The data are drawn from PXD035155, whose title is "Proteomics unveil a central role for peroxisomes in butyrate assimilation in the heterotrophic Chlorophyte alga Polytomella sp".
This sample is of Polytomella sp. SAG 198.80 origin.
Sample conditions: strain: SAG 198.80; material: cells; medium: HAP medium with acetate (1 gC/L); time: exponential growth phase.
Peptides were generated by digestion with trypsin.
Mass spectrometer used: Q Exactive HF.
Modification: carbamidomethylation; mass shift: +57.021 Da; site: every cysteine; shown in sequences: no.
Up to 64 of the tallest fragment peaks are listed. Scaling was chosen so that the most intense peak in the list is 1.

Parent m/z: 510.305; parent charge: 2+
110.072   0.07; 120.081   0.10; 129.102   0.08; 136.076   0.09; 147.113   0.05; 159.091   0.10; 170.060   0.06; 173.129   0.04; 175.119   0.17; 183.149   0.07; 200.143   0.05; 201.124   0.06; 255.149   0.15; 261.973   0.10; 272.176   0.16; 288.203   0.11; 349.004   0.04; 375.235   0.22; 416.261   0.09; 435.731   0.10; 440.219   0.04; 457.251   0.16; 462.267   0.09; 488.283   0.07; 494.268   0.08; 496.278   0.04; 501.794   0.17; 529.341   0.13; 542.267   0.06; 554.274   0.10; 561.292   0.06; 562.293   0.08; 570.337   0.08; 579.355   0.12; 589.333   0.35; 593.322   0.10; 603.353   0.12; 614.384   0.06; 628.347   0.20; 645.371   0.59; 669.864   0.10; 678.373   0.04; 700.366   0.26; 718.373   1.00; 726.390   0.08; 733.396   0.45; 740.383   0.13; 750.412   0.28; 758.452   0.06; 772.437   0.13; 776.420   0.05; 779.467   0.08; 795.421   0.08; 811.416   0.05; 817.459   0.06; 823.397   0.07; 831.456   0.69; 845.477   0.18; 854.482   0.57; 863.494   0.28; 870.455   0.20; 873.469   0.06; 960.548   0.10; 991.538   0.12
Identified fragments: F immonium 120.081 | y(1) 175.119 | y(3) 375.235 | precursor-NH3++ 501.794 | y(5) 603.353 | b(5)-NH3 628.347 | b(5) 645.371 | y(6)-NH3 733.396 | y(6) 750.412 | b(6) 758.452 | b(7) 845.477 | y(7) 863.494
Candidate sequences: {"RIFLDLSR": "very strong"}
PTMs: none | Formula: C46H78N14O12 | Monoisotopic mass: 1018.5924 Da | Bond coverage: 6 of 7 | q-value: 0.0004 | Precursor neutral mass: 1018.595 Da